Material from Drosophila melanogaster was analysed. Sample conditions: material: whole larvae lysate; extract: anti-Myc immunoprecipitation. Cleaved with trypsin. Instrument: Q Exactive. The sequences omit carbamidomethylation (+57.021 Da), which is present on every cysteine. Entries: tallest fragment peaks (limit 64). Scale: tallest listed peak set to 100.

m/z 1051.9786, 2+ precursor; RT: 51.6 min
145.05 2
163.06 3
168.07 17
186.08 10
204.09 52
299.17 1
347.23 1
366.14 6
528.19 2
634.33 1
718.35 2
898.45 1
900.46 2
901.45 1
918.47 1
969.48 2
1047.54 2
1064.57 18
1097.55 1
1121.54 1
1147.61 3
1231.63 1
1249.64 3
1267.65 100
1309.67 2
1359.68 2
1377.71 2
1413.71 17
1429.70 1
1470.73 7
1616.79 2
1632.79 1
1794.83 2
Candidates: {"VAQASN(+1038.38)FTVK": "90%"}
Mods: an N-glycan of composition HexNAc2Hex3Fuc1 on N6 | Error: +0.6 ppm | Matched intensity: 90% | Protein: LD29322p (Dmel\CG8507, Q9VH64) | Order not fixed by the main ion series: V1-Q3, A4-F7, T8-V9
Explained peaks:
145.05 2 n/a
163.06 3 n/a
168.07 17 HexNAc-2H2O
186.08 10 HexNAc-H2O
204.09 52 HexNAc
299.17 1 b3
347.23 1 y3
366.14 6 HexHexNAc
528.19 2 Hex2HexNAc
634.33 1 Y1²⁺
718.35 2 b7
898.45 1 n/a
900.46 2 b9-H2O
901.45 1 b9-NH3
918.47 1 b9
969.48 2 n/a
1047.54 2 n/a
1064.57 18 Y0
1097.55 1 n/a
1121.54 1 n/a
1147.61 3 n/a
1231.63 1 n/a
1249.64 3 n/a
1267.65 100 Y1
1309.67 2 n/a
1359.68 2 n/a
1377.71 2 n/a
1413.71 17 Y1+Fuc
1429.70 1 n/a
1470.73 7 Y2
1616.79 2 Y2+Fuc
1632.79 1 Y3
1794.83 2 Y4